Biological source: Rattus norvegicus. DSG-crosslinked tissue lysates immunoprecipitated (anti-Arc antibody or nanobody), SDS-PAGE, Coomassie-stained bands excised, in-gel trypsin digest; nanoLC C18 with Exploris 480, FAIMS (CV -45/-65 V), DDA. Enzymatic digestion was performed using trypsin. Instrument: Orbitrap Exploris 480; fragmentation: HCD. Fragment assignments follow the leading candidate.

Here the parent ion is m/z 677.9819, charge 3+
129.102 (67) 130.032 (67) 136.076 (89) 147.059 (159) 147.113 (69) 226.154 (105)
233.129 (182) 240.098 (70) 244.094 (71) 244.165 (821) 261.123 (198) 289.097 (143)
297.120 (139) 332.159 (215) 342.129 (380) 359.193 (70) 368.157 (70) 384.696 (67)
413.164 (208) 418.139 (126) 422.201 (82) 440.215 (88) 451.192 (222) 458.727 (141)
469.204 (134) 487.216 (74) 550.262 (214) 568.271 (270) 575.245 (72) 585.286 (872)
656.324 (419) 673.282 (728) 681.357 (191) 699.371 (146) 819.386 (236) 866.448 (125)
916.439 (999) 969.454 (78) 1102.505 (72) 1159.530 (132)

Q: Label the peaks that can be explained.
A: 147.113 -> y1 +K, 244.165 -> y2 +P, 359.193 -> y3 +D, 585.286 -> y5 +PE, 656.324 -> y6 +A, 819.386 -> y7 +Y, 916.439 -> y8 +P, 458.727 -> y8++, 1102.505 -> y10 +GE, 1159.530 -> y11 +G, 487.216 -> b5, 699.371 -> b7 +VL, 129.102 -> y1-H2O, 226.154 -> y2-H2O, 240.098 -> b2-H2O, 297.120 -> b3-H2O, 368.157 -> b4-H2O, 469.204 -> b5-H2O, 568.271 -> b6-H2O, 681.357 -> b7-H2O, 969.454 -> b10-H2O, 233.129 -> int PY-CO, 244.094 -> int GGE, 261.123 -> int PY, 289.097 -> int C[+71.0371]GG, 332.159 -> int PYA, 342.129 -> int PED, 413.164 -> int APED, 418.139 -> int C[+71.0371]GGE, 673.282 -> int PYAPED, 136.076 -> imm(Y)

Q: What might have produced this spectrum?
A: EQGATVLC[+71.0371]GGEPYAPEDPK
Confidence: probable, 90%
Lower-ranked matches: none

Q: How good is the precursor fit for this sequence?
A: Theoretical m/z 677.9825; mass error -0.8 ppm.

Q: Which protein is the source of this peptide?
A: 4-trimethylaminobutyraldehyde dehydrogenase (Aldh9a1, Q9JLJ3), residues 348 to 366.

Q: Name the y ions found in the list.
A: y1, y2, y3, y5, y6, y7, y8, y10 and y11.

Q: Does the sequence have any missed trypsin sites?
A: No, none.